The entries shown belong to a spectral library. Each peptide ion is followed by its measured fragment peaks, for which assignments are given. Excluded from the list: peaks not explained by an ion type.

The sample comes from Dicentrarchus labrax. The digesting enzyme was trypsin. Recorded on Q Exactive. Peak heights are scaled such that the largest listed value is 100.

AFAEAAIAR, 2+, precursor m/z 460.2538
86.097 | 31 = immonium L/I
102.055 | 3 = immonium E
120.081 | 100 = immonium F
158.092 | 3 = y1-NH3
173.092 | 6 = int(AE-CO)
175.119 | 16 = y1
191.118 | 87 = a2
201.087 | 8 = int(AE)
219.113 | 37 = b2
229.129 | 3 = y2-NH3
246.156 | 5 = y2
256.165 | 4 = int(AAI)
272.124 | 7 = int(AEA)
290.150 | 10 = b3
342.214 | 3 = y3-NH3
359.239 | 7 = y3
430.277 | 15 = y4
501.314 | 34 = y5
630.356 | 17 = y6
701.393 | 42 = y7
P(correct): 0.99

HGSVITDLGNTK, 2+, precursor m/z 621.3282
86.097 | 45 = immonium L/I
110.072 | 100 = immonium H
129.102 | 53 = y1-H2O
130.086 | 14 = y1-NH3
147.113 | 34 = y1
167.093 | 22 = a2
195.088 | 49 = b2
282.121 | 21 = b3
381.191 | 14 = b4
532.307 | 32 = y5
748.382 | 15 = y7
823.429 | 17 = b8
1104.580 | 21 = y11
P(correct): 0.99